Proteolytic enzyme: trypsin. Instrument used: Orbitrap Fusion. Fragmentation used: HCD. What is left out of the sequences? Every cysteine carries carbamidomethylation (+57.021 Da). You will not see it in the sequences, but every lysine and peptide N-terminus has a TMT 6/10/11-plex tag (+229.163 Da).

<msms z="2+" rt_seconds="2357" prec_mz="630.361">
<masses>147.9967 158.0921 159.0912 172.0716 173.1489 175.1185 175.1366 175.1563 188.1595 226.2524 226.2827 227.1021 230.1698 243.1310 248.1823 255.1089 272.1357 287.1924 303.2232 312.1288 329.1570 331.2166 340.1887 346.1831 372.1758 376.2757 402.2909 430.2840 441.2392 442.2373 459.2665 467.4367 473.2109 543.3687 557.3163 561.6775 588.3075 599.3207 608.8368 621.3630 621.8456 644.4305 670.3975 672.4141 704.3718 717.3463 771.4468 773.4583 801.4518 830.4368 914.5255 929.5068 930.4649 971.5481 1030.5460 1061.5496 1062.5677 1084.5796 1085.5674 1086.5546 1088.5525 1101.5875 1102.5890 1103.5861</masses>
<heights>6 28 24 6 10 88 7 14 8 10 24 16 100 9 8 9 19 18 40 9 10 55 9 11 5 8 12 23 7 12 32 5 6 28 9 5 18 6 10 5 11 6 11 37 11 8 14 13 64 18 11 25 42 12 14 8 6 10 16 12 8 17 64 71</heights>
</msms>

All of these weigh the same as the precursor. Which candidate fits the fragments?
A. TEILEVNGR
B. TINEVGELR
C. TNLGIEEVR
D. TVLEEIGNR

D

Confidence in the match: 99%
Fragment matches:
175.1185	y1
346.1831	y3
459.2665	y4
588.3075	y5
717.3463	y6
830.4368	y7
929.5068	y8
331.2166	b1
430.2840	b2
543.3687	b3
672.4141	b4
801.4518	b5
914.5255	b6
971.5481	b7
158.0921	y1-NH3
272.1357	y2-NH3
329.1570	y3-NH3
442.2373	y4-NH3
303.2232	a1
402.2909	a2
773.4583	a5
621.3630	prec-H2O 2+
621.8456	prec-NH3 2+
172.0716	int. GN
243.1310	int. LE
372.1758	int. LEE
230.1698	cleaved tag